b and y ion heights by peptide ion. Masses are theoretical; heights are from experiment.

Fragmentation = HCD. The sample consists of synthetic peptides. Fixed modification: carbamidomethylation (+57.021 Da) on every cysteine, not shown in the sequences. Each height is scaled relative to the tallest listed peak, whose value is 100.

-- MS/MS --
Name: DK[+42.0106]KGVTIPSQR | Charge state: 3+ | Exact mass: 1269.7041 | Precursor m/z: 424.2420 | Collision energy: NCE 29
ProductMz | height | label
175.119 | 9 | y_1
244.135 | 42 | y_4 2+
303.178 | 3 | y_2
336.190 | 4 | b_6 2+
390.210 | 20 | y_3
414.235 | 1 | b_3
471.256 | 2 | b_4
487.262 | 100 | y_4
493.293 | 4 | y_9 2+
570.325 | 7 | b_5
600.346 | 1 | y_5
671.372 | 15 | b_6
701.394 | 2 | y_6
784.456 | 1 | b_7

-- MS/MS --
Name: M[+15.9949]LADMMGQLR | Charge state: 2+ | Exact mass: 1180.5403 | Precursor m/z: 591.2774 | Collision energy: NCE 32
ProductMz | height | label
175.119 | 8 | y_1
261.127 | 37 | b_2
288.203 | 4 | y_2
332.164 | 22 | b_3
416.262 | 2 | y_3
447.191 | 9 | b_4
473.283 | 28 | y_4
578.231 | 1 | b_5
604.324 | 30 | y_5
735.364 | 39 | y_6
850.391 | 66 | y_7
921.428 | 100 | y_8
1034.512 | 13 | y_9

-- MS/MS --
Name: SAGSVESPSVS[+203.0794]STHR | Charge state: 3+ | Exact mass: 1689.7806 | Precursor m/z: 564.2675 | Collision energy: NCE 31
ProductMz | height | label
159.076 | 100 | b_2
175.119 | 23 | y_1
216.098 | 39 | b_3
303.130 | 36 | b_4
312.178 | 9 | y_2
402.198 | 8 | b_5
413.226 | 7 | y_3
500.258 | 7 | y_4
531.241 | 7 | b_6
537.265 | 16 | y_8 2+
645.302 | 6 | y_10 2+
790.369 | 14 | y_5
1073.522 | 39 | y_8
1160.554 | 20 | y_9
1289.597 | 5 | y_10

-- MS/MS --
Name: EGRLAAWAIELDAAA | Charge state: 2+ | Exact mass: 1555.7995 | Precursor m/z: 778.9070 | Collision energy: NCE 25
ProductMz | height | label
161.092 | 10 | y_2
232.129 | 7 | y_3
347.156 | 5 | y_4
428.227 | 14 | b_8 2+
460.240 | 6 | y_5
484.769 | 18 | b_9 2+
527.294 | 6 | b_5
549.291 | 53 | b_10 2+
589.283 | 7 | y_6
598.331 | 11 | b_6
605.833 | 19 | b_11 2+
663.346 | 100 | b_12 2+
698.865 | 48 | b_13 2+
702.367 | 3 | y_7
734.383 | 14 | b_14 2+
784.410 | 23 | b_7
855.447 | 33 | b_8
968.531 | 46 | b_9
1097.574 | 28 | b_10
1210.658 | 17 | b_11
1325.685 | 9 | b_12
1396.722 | 6 | b_13

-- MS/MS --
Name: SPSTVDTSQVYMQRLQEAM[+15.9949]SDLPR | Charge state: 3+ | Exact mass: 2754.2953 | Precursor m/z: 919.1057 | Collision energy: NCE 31
ProductMz | height | label
175.119 | 35 | y_1
185.092 | 80 | b_2
272.124 | 20 | b_3
272.172 | 27 | y_2
373.172 | 18 | b_4
385.256 | 100 | y_3
587.267 | 15 | b_6
730.370 | 15 | y_12 2+
795.890 | 11 | y_13 2+
805.387 | 14 | y_7
877.422 | 39 | y_14 2+
926.956 | 21 | y_15 2+
934.430 | 9 | y_8
990.985 | 9 | y_16 2+
1034.501 | 22 | y_17 2+
1085.025 | 44 | y_18 2+
1128.517 | 9 | b_20 2+
1142.538 | 96 | y_19 2+
1192.073 | 38 | y_20 2+
1242.597 | 22 | y_21 2+
1286.113 | 15 | y_22 2+

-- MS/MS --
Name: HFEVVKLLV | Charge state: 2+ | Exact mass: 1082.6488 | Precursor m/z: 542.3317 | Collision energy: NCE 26
ProductMz | height | label
118.086 | 6 | y_1
231.170 | 37 | y_2
285.135 | 54 | b_2
344.254 | 4 | y_3
370.708 | 5 | b_6 2+
414.177 | 13 | b_3
427.250 | 89 | b_7 2+
472.349 | 9 | y_4
483.792 | 100 | b_8 2+
513.246 | 22 | b_4
571.418 | 8 | y_5
612.314 | 53 | b_5
670.486 | 6 | y_6
740.409 | 36 | b_6
799.529 | 32 | y_7
853.493 | 28 | b_7
946.597 | 24 | y_8
966.577 | 3 | b_8

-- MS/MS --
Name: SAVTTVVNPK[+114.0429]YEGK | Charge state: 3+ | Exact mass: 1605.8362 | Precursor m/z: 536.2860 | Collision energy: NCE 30
ProductMz | height | label
147.113 | 8 | y_1
159.076 | 53 | b_2
204.134 | 20 | y_2
258.145 | 18 | b_3
333.177 | 9 | y_3
359.193 | 8 | b_4
418.219 | 56 | y_6 2+
460.240 | 3 | b_5
475.241 | 13 | y_7 2+
496.240 | 26 | y_4
524.775 | 10 | y_8 2+
559.309 | 5 | b_6
574.309 | 7 | y_9 2+
624.833 | 11 | y_10 2+
637.841 | 2 | b_11 2+
675.357 | 20 | y_11 2+
724.891 | 8 | y_12 2+
738.378 | 11 | y_5
835.431 | 100 | y_6
949.474 | 66 | y_7
1048.542 | 46 | y_8
1147.611 | 12 | y_9
1248.658 | 7 | y_10

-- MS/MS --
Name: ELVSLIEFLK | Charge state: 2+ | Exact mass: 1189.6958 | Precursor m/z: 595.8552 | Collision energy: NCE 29
ProductMz | height | label
147.113 | 8 | y_1
243.134 | 39 | b_2
342.202 | 4 | b_3
407.265 | 5 | y_3
536.308 | 18 | y_4
649.392 | 38 | y_5
762.476 | 30 | y_6
849.508 | 100 | y_7
948.576 | 40 | y_8

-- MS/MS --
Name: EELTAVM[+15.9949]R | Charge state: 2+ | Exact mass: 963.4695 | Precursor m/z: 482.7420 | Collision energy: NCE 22
ProductMz | height | label
175.119 | 8 | y_1
259.092 | 36 | b_2
297.157 | 18 | y_5 2+
322.154 | 28 | y_2
353.699 | 29 | y_6 2+
372.177 | 8 | b_3
418.221 | 2 | y_7 2+
421.223 | 49 | y_3
473.224 | 6 | b_4
492.260 | 94 | y_4
544.261 | 2 | b_5
593.308 | 100 | y_5
706.392 | 50 | y_6

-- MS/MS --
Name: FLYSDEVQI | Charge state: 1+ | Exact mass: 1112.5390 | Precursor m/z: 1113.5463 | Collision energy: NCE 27
ProductMz | height | label
260.160 | 23 | y_2
261.160 | 76 | b_2
424.223 | 43 | b_3
626.282 | 36 | b_5
755.325 | 100 | b_6
854.393 | 63 | b_7

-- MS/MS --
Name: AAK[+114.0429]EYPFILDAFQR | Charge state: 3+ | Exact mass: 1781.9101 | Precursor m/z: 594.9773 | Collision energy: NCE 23
ProductMz | height | label
143.081 | 2 | b_2
175.119 | 4 | y_1
303.178 | 5 | y_2
318.659 | 1 | y_5 2+
339.166 | 1 | b_5 2+
375.201 | 25 | y_6 2+
385.219 | 4 | b_3
387.693 | 17 | b_6 2+
431.743 | 12 | y_7 2+
450.246 | 23 | y_3
461.227 | 22 | b_7 2+
514.262 | 4 | b_4
517.769 | 35 | b_8 2+
521.283 | 32 | y_4
553.803 | 14 | y_9 2+
574.311 | 12 | b_9 2+
631.824 | 12 | b_10 2+
635.335 | 3 | y_10 2+
636.310 | 100 | y_5
667.343 | 4 | b_11 2+
677.325 | 22 | b_5
749.394 | 86 | y_6
774.378 | 4 | b_6
820.925 | 3 | y_12 2+
862.478 | 22 | y_7
921.446 | 52 | b_7
1009.547 | 4 | y_8
1034.531 | 30 | b_8

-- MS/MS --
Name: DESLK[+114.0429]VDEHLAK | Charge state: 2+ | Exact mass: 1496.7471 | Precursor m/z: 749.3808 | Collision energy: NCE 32
ProductMz | height | label
147.113 | 23 | y_1
218.150 | 29 | y_2
245.077 | 48 | b_2
331.234 | 15 | y_3
332.109 | 43 | b_3
445.193 | 5 | b_4
468.293 | 15 | y_4
527.288 | 37 | y_8 2+
583.830 | 17 | y_9 2+
597.336 | 27 | y_5
627.346 | 28 | y_10 2+
640.810 | 5 | b_10 2+
687.331 | 12 | b_5
691.867 | 7 | y_11 2+
712.362 | 65 | y_6
786.399 | 9 | b_6
811.431 | 100 | y_7
901.426 | 5 | b_7
1053.569 | 84 | y_8
1166.653 | 14 | y_9
1167.528 | 7 | b_9
1253.685 | 17 | y_10
1280.612 | 7 | b_10
1351.649 | 5 | b_11